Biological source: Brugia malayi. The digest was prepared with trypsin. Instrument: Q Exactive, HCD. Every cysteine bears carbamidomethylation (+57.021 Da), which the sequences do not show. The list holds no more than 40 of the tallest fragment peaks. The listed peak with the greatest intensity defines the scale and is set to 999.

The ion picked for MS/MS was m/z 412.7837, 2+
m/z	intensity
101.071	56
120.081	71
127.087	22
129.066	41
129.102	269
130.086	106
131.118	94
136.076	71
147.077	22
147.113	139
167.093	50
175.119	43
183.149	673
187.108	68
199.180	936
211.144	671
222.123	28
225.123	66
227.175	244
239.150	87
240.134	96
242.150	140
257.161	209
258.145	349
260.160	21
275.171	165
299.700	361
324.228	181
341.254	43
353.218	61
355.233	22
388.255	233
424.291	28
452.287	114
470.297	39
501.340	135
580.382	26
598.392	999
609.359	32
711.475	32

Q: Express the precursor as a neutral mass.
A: Neutral mass: 823.553 Da; formula: (m/z − 1.00728) × 2.

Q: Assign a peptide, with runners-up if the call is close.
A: ILPLLQK, firm

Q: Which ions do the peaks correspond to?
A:
101.071 → immonium Q
129.102 → y1-H2O
130.086 → y1-NH3
147.113 → y1
183.149 → int LP-CO
199.180 → a2
211.144 → int LP
227.175 → b2
242.150 → int LQ
257.161 → y2-H2O
258.145 → y2-NH3
275.171 → y2
299.700 → y5^2
324.228 → b3
355.233 → int LLQ
388.255 → y3
452.287 → int PLLQ
501.340 → y4
598.392 → y5
711.475 → y6